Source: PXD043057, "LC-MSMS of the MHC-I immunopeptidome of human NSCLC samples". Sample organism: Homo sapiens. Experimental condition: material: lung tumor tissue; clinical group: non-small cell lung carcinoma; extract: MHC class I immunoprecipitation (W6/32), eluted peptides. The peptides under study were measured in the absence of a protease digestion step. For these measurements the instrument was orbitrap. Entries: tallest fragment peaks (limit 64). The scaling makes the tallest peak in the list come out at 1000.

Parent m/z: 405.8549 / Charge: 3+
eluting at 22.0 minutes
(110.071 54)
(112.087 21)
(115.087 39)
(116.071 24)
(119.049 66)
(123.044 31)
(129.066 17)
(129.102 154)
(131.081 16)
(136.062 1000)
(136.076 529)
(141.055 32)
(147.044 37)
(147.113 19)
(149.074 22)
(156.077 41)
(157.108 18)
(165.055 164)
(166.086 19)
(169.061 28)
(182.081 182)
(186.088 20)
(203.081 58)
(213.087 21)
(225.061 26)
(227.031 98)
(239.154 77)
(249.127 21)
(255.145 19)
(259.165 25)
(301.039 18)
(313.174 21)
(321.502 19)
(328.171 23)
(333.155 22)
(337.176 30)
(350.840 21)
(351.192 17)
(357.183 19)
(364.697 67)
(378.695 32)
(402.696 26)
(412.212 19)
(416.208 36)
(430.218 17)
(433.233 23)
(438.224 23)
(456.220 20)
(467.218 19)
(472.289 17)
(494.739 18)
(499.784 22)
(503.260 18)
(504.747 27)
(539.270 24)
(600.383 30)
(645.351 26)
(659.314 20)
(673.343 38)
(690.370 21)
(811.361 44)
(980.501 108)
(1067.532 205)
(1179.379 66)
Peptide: MQRKEMETY [0.99]
Chemical formula: C50H82N14O17S2
Error: +0.4 ppm
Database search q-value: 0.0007
From protein: Serine incorporator 3 (SERINC3, Q13530)
Location: 56-64
Organism: Homo sapiens
Neutral mass: 1214.543 Da
Order not shown by the fragments: M1-R3, K4-E5
What each peak is:
(110.071 54) <unknown>
(112.087 21) <Imm-R-NH3>
(115.087 39) <unknown>
(116.071 24) <unknown>
(119.049 66) <unknown>
(123.044 31) <unknown>
(129.066 17) <unknown>
(129.102 154) <unknown>
(131.081 16) <unknown>
(136.062 1000) <unknown>
(136.076 529) <Imm-Y>
(141.055 32) <unknown>
(147.044 37) <unknown>
(147.113 19) <unknown>
(149.074 22) <unknown>
(156.077 41) <unknown>
(157.108 18) <unknown>
(165.055 164) <unknown>
(166.086 19) <unknown>
(169.061 28) <unknown>
(182.081 182) <y1>
(186.088 20) <unknown>
(203.081 58) <unknown>
(213.087 21) <unknown>
(225.061 26) <unknown>
(227.031 98) <unknown>
(239.154 77) <unknown>
(249.127 21) <unknown>
(255.145 19) <unknown>
(259.165 25) <unknown>
(301.039 18) <unknown>
(313.174 21) <unknown>
(321.502 19) <unknown>
(328.171 23) <b5-H2O(2+)>
(333.155 22) <unknown>
(337.176 30) <b5(2+)>
(350.840 21) <unknown>
(351.192 17) <unknown>
(357.183 19) <unknown>
(364.697 67) <unknown>
(378.695 32) <unknown>
(402.696 26) <b6(2+)>
(412.212 19) <unknown>
(416.208 36) <b3>
(430.218 17) <unknown>
(433.233 23) <unknown>
(438.224 23) <unknown>
(456.220 20) <unknown>
(467.218 19) <b7(2+)>
(472.289 17) <unknown>
(494.739 18) <unknown>
(499.784 22) <unknown>
(503.260 18) <unknown>
(504.747 27) <unknown>
(539.270 24) <unknown>
(600.383 30) <unknown>
(645.351 26) <a5>
(659.314 20) <unknown>
(673.343 38) <b5>
(690.370 21) <unknown>
(811.361 44) <unknown>
(980.501 108) <unknown>
(1067.532 205) <unknown>
(1179.379 66) <unknown>